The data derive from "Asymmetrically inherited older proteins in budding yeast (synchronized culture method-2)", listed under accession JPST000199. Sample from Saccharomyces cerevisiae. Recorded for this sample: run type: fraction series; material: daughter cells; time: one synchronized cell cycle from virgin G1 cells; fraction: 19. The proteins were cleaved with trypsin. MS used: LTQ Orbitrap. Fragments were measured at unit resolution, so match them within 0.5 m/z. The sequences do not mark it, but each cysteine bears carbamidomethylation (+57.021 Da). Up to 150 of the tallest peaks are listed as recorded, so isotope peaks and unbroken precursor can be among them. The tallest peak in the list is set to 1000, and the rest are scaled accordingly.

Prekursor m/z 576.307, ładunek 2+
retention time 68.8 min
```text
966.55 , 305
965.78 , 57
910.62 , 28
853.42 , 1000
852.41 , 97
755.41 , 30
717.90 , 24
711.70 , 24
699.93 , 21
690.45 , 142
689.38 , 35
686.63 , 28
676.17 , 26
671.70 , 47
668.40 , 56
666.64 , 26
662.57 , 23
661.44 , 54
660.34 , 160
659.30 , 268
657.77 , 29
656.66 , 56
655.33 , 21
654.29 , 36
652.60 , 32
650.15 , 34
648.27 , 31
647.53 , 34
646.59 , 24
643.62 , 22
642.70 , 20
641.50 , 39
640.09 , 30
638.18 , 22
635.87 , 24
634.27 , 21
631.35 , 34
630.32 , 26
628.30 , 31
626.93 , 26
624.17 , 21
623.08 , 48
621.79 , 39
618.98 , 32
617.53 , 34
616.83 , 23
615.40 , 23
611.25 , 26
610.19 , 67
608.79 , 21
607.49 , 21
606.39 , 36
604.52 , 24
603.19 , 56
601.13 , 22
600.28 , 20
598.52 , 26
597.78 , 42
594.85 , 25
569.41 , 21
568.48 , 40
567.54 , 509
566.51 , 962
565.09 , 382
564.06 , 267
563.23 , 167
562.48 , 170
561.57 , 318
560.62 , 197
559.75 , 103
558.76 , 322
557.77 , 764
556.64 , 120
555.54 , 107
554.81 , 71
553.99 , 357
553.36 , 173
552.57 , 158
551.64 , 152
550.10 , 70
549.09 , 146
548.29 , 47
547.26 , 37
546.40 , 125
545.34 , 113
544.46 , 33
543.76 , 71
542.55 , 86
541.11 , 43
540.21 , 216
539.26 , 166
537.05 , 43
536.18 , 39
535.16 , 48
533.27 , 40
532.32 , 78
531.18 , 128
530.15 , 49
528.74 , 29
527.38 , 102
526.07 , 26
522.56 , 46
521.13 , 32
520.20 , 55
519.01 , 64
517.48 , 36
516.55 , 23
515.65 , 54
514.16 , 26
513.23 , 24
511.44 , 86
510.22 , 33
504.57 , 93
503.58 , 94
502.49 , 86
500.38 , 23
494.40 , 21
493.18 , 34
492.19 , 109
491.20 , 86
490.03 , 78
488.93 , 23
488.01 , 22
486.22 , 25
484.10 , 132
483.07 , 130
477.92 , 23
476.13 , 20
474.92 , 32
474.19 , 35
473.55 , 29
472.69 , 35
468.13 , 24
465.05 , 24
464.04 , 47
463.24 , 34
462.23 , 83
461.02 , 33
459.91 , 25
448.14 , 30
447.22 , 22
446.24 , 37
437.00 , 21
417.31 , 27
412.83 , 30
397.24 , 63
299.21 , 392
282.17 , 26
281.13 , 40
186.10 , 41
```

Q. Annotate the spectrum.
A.
mz,ion
186.10,b2
299.21,b3
462.23,b4
463.24,b4 isotope
531.18,b5-H2O
690.45,y6
853.42,y7
966.55,y8

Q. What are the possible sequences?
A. NAIYSLSYSK(+6.02) (prob. 98%)

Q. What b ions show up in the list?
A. b2, b3 and b4.